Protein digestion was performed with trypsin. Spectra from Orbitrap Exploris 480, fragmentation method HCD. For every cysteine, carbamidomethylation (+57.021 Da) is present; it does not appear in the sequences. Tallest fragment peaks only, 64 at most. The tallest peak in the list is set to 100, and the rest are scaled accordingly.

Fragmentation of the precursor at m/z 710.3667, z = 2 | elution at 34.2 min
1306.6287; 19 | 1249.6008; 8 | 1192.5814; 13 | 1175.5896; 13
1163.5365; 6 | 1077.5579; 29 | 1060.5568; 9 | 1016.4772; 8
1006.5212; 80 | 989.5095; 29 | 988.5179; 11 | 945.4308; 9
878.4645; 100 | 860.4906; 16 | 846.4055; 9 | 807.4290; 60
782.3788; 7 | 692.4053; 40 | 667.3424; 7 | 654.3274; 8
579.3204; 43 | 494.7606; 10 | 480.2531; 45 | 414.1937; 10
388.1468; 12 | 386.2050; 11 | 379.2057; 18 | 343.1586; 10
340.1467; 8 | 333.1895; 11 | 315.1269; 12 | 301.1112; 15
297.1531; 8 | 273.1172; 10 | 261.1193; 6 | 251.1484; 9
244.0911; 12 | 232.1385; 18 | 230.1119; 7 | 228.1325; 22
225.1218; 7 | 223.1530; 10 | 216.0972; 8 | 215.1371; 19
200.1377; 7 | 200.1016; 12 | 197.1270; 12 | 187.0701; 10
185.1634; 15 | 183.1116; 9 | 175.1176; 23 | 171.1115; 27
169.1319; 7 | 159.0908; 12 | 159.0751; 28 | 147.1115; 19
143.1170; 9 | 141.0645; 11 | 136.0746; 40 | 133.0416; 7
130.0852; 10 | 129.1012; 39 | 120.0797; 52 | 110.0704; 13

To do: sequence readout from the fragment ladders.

Charge 2+ and m/z 710.3667 put the neutral mass of the precursor at 1418.719 Da.

y ladder, read from the C-terminal end, beginning with water plus a proton (19.018):
y1 175.1176: +156.0998 = R
y2 232.1385: +57.0209 = G
y3 379.2057: +147.0672 = F
y4 480.2531: +101.0474 = T
y5 579.3204: +99.0673 = V
y6 692.4053: +113.0849 = L/I
y7 807.4290: +115.0237 = D
y8 878.4645: +71.0355 = A
y9 1006.5212: +128.0567 = Q
y10 1077.5579: +71.0367 = A
y11 1192.5814: +115.0235 = perhaps D
y12 1249.6008: +57.0194 = G
y13 1306.6287: +57.0279 = G
What remains between the final y ion and the whole peptide (MH+)? 113.10 = L/I

b ions in order from the N-terminus, measured from a proton (1.007):
b2 171.1115: +170.1042 = perhaps A + V, or G + L/I (order unknown)
b3 228.1325: +57.0210 = G
b4 343.1586: +115.0261 = perhaps D
b5 414.1937: +71.0351 = A

These steps get as far as LGG[gap 115.0261]AQADLVTFGR, leaving the gaps open. L stands for leucine or isoleucine, which have the same mass.

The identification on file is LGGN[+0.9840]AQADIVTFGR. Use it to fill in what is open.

- N[+0.9840]: calculated 115.027, observed 115.0261
Calculated mass 1418.715 Da; observed 1418.719 Da.

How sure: 0.99
Peak labels: {"y1": 175.1176, "y2": 232.1385, "y3": 379.2057, "y4": 480.2531, "y5": 579.3204, "y6": 692.4053, "y7": 807.4290, "y8": 878.4645, "y9": 1006.5212, "y10": 1077.5579, "y11": 1192.5814, "y12": 1249.6008, "y13": 1306.6287, "b2": 171.1115, "b3": 228.1325, "b4": 343.1586, "b5": 414.1937, "y9-H2O": 988.5179, "y9-H2O²⁺": 494.7606, "a2": 143.1170, "a3": 200.1377, "internal-N[+0.9840]A-CO": 159.0751, "internal-N[+0.9840]A": 187.0701, "internal-AQ": 200.1016, "internal-GN[+0.9840]A": 244.0911, "internal-GGN[+0.9840]A": 301.1112, "internal-N[+0.9840]AQ": 315.1269, "imm(F)": 120.0797}